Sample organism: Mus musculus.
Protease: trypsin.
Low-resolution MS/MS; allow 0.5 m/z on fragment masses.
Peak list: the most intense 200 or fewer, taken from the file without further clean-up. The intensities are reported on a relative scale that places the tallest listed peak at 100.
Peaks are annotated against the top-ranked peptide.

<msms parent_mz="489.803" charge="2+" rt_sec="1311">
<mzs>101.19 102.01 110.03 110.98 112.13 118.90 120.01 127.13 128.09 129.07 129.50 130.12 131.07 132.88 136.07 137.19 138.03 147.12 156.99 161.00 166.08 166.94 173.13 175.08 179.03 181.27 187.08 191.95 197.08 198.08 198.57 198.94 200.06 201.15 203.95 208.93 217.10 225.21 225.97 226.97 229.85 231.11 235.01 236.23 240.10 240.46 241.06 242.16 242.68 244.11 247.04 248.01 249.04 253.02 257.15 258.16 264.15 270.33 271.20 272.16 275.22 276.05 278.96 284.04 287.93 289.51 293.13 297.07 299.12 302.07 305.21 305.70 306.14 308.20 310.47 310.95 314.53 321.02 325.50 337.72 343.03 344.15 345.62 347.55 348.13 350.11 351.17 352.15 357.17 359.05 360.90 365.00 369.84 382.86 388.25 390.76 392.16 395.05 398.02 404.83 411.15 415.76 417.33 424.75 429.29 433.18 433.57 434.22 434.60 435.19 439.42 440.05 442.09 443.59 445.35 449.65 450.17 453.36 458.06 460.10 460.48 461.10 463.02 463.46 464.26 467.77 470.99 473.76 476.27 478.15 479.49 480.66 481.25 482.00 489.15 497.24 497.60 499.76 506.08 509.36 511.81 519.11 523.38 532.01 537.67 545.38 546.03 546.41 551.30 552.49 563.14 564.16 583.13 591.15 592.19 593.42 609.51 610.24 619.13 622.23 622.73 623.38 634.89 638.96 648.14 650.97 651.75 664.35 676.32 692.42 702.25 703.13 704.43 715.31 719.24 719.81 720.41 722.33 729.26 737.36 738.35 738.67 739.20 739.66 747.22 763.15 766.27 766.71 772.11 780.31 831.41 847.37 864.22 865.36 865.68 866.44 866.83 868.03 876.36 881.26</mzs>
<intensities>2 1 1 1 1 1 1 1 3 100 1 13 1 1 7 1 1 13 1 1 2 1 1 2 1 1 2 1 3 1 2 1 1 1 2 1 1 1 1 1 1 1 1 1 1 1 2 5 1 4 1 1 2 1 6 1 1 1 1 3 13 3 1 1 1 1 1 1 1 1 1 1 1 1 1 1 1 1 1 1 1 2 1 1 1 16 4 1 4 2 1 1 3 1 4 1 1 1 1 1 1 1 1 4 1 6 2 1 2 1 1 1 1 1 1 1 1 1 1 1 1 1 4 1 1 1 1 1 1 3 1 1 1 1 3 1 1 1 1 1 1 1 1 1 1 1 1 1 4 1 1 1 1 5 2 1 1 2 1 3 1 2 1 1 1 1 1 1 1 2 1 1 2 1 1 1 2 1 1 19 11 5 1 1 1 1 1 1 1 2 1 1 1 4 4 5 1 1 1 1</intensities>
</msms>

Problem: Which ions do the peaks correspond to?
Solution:
m/z 147.12: y1
m/z 275.22: y2
m/z 388.25: y3
m/z 551.30: y4
m/z 737.36: y6
m/z 433.18: y7^2
m/z 242.16: b2
m/z 357.17: b3
m/z 591.15: b5
m/z 129.07: y1-H2O
m/z 257.15: y2-H2O
m/z 136.07: imm Y
m/z 552.49: y4+i
m/z 592.19: b5+i
m/z 738.35: y6+i

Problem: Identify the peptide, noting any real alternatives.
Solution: IKDAYIKK [0.99]

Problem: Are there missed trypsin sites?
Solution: 2, on the C-terminal side of K2 and K7.

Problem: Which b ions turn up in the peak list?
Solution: b2, b3 and b5.

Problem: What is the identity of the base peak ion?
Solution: m/z 129.07 = y1-H2O; the last residue (K), charge 1+ after loss of water.